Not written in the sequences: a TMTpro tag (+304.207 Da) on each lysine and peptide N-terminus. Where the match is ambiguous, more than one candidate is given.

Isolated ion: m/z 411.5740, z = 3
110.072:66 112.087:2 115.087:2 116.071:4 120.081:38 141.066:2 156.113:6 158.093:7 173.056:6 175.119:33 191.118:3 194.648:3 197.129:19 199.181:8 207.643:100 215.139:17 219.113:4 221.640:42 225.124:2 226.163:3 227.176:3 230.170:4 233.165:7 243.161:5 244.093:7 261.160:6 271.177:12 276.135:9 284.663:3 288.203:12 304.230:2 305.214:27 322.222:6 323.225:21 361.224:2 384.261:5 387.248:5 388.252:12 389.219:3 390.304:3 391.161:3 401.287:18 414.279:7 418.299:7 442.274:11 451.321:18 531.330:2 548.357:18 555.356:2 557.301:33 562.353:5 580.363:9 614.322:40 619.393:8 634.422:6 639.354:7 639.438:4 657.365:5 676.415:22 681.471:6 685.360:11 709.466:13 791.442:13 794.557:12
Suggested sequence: HDGAFLIR 0.99
PTMs: only the fixed ones; Matched intensity: 61%; Cleavages seen: 7 of 7; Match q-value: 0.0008; Source protein: Growth factor receptor-bound protein 2 (GRB2, P62993); Species: Homo sapiens; Residues the ladder does not order: none
Annotated peaks:
* 175.119 = y1
* 288.203 = y2
* 401.287 = y3
* 548.357 = y4
* 619.393 = y5
* 676.415 = y6
* 791.442 = y7
* 442.274 = b1
* 221.640 = b1++
* 557.301 = b2
* 614.322 = b3
* 685.360 = b4
* 158.093 = y1-NH3
* 271.177 = y2-NH3
* 384.261 = y3-NH3
* 531.330 = y4-NH3
* 414.279 = a1
* 657.365 = a4
* 173.056 = internal-DG
* 191.118 = internal-AF-CO
* 199.181 = internal-LI-CO
* 219.113 = internal-AF
* 227.176 = internal-LI
* 233.165 = internal-FL-CO
* 244.093 = internal-DGA
* 261.160 = internal-FL
* 276.135 = internal-GAF
* 389.219 = internal-GAFL
* 391.161 = internal-DGAF
* 110.072 = imm(H)
* 112.087 = imm(R-NH3)
* 120.081 = imm(F)
* 305.214 = intact tag

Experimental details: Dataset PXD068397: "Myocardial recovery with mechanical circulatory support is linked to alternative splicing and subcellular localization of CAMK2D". Derived from Homo sapiens. Digestion enzyme: trypsin. Run on Q Exactive HF-X. The software merged each recognised isotope cluster into one peak at charge 1.